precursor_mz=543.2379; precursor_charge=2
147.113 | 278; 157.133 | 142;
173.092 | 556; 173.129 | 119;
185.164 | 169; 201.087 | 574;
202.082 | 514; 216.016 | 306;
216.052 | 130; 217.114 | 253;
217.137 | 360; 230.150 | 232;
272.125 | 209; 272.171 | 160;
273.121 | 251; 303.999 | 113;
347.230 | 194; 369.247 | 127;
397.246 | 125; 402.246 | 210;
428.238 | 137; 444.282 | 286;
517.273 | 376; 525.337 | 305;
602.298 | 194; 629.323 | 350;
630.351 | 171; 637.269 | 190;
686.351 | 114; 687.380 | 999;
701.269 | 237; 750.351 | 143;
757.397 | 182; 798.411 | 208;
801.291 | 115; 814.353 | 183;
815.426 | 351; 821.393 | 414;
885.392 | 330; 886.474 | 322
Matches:
1. AEALEM[Oxidation]MM[Oxidation]K | tentative
2. AEALEM[Oxidation]M[Oxidation]MK | tentative
3. AEALEMM[Oxidation]M[Oxidation]K | doubtful
Same sequence; the site is what is uncertain.
Protein: Microtubule-associated protein 4 (MAP4, P36225)
Residues: 236-244
Organism: Bos taurus
Fragment annotation (first sequence):
147.113 → y1
701.269 → y5
814.353 → y6
885.392 → y7
201.087 → b2
272.125 → b3
230.150 → y2-CH4SO
637.269 → y5-CH4SO
750.351 → y6-CH4SO
821.393 → y7-CH4SO
173.092 → a2

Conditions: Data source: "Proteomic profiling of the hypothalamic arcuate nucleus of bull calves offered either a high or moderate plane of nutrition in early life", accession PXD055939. In terms of species, the sample is from Bos taurus. Experimental condition: material: hypothalamic arcuate nucleus. The proteins were cleaved with trypsin. Measured on Q Exactive HF (HCD).